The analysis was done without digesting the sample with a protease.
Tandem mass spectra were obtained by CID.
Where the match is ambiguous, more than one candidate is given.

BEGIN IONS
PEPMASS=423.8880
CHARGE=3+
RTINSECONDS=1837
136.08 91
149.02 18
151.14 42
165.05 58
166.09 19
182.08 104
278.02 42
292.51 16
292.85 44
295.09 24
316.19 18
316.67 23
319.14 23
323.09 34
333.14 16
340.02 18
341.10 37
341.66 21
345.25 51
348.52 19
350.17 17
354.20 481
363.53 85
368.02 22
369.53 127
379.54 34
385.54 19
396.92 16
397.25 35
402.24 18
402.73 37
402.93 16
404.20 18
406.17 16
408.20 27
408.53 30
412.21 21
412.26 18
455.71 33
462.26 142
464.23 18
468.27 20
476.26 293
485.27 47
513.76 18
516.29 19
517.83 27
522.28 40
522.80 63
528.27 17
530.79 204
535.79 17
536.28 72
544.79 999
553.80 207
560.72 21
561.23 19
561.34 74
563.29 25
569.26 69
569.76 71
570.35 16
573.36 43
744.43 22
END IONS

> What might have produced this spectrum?
- SRRLYQFHY (0.99)

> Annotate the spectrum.
mz,ion
182.08,y1
319.14,y2
513.76,y7 2+
402.73,b6 2+
476.26,b7 2+
544.79,b8 2+
535.79,b8-H2O 2+
536.28,b8-NH3 2+
136.08,Y immonium
Likely also present: GRWQGNDIVVK/3 at m/z 424.57, with y3 345.25, b4 528.27, y5 573.36, y7 744.43